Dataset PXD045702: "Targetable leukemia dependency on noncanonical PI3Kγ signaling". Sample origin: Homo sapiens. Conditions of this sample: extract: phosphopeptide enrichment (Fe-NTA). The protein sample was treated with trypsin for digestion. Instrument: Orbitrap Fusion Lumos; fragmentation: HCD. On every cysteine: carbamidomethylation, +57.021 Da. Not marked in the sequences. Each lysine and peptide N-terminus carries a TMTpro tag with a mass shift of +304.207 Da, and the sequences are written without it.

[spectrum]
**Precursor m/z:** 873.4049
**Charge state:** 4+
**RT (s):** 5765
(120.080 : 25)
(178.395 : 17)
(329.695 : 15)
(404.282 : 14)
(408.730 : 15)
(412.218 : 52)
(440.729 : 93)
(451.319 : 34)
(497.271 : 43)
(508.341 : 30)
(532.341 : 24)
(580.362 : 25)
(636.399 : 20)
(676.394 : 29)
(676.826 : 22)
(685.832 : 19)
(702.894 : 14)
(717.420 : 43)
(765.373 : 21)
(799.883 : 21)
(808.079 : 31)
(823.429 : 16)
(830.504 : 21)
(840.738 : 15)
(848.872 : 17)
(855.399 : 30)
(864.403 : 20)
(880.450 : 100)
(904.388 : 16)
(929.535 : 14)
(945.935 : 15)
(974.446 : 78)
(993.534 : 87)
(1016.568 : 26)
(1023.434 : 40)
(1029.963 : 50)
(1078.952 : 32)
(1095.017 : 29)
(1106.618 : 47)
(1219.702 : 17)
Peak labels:
451.32 → y_1 +K
580.36 → y_2 +E
717.42 → y_3 +H
830.50 → y_4 +I
1016.57 → y_6 +GE
404.28 → b_1 +V
532.34 → b_2 +Q
676.39 → b_4 +SG
823.43 → b_5 +M[+15.9949]
880.45 → b_6 +G
993.53 → b_7 +L
1106.62 → b_8 +I
1219.70 → b_9 +L
765.37 → y_11-98(2+)
848.87 → y_12-98(2+)
1023.43 → y_15-98(2+)
929.54 → b_7-64
Proposed peptide: VQSGM[+15.9949]GLILQGYES[+79.9663]GS[+79.9663]EEEGEIHEK 0.98
PTMs: oxidation on M5, phosphorylation on S14 and phosphorylation on S16
Chemical formula: C130[13C]14H232N32[15N]4O57P2S
Calculated mass: 3489.5909 Da
Precursor mass error: -0.1 ppm
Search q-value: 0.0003
Protein: Serine/threonine-protein kinase PRP4 homolog (PRP4K, Q13523)
Protein's organism: Homo sapiens
Order taken from the database: S3-G4, Q10-E19, G20-E21